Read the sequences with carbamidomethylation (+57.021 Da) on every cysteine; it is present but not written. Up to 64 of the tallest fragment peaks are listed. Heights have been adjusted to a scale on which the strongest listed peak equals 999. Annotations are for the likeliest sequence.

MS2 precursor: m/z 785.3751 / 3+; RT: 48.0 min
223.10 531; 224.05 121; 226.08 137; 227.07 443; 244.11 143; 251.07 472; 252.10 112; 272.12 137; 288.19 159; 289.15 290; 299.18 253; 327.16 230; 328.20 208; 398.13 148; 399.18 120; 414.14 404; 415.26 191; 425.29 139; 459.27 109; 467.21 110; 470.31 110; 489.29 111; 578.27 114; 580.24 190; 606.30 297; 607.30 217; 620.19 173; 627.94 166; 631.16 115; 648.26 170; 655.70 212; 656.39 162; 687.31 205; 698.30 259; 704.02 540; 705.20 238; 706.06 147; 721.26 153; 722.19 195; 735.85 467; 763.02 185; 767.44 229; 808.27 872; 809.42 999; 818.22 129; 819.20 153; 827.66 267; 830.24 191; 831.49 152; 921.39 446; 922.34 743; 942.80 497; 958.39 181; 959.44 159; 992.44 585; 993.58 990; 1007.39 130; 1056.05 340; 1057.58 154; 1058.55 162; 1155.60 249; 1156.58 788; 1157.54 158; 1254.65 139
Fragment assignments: 226.08 is b2-H2O, 227.07 is b2-NH3, 244.11 is b2, 288.19 is y2, 470.31 is b4, 580.24 is y4, 627.94 is y10++, 656.39 is y11++, 698.30 is b13++, 763.02 is b14++, 942.80 is y16++, 1007.39 is y17++, 1056.05 is y18++, 1058.55 is y8, 1254.65 is y10
Interpretation: ENPETEEDVGPVVQ[Deamidated]HIYELR (prob. 95%)
Elemental formula: C102H156N26O38; Bonds covered: 10 of 19; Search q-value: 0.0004; Precursor neutral mass: 2353.103 Da; Stretches of unproven order: E1-N2, T5-V9, P11-V12, H15-I16, Y17-E18, L19-R20

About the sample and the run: The sample analysed here came from Homo sapiens. The peptides come from proteins digested with trypsin. How were the spectra acquired? On Orbitrap Fusion Lumos, using HCD. Fragment m/z values are accurate only to about 0.5.